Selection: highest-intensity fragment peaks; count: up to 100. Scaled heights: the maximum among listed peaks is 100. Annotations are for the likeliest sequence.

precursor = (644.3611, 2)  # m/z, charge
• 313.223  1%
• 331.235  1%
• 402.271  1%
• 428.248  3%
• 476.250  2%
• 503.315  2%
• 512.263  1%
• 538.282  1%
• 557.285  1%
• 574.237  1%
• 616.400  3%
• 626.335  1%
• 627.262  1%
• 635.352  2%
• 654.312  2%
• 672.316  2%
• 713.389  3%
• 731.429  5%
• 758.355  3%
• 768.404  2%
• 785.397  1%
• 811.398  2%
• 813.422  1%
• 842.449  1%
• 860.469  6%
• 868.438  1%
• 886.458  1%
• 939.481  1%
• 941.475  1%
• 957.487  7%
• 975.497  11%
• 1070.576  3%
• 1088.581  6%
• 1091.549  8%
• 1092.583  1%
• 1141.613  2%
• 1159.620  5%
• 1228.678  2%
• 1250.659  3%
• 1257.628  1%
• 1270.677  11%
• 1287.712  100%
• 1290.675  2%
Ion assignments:
| m/z | ion |
|---|---|
| 331.235 | y3 |
| 402.271 | y4 |
| 503.315 | y5 |
| 616.400 | y6 |
| 731.429 | y7 |
| 860.469 | y8 |
| 975.497 | y9 |
| 1088.581 | y10 |
| 1159.620 | y11 |
| 313.223 | b3 |
| 428.248 | b4 |
| 557.285 | b5 |
| 672.316 | b6 |
| 785.397 | b7 |
| 886.458 | b8 |
| 957.487 | b9 |
| 1070.576 | b10 |
| 1141.613 | b11 |
| 842.449 | y8-H2O |
| 654.312 | b6-H2O |
| 868.438 | b8-H2O |
| 939.481 | b9-H2O |
| 635.352 | parent-H2O 2+ |
| 1287.712 | parent |
Peptide: KAIDEDLTALAK
Posterior probability: 0.99
Runners-up: none
PTMs: none
Mass error: -0.4 ppm
Cleavages seen: 11 of 11
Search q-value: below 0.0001
Protein's organism: Mus musculus
Observed mass: 1286.708 Da
Order taken from the database: none

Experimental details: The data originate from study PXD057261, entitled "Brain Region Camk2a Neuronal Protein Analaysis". Source organism: Mus musculus. Proteolysis: trypsin. Run on timsTOF Pro.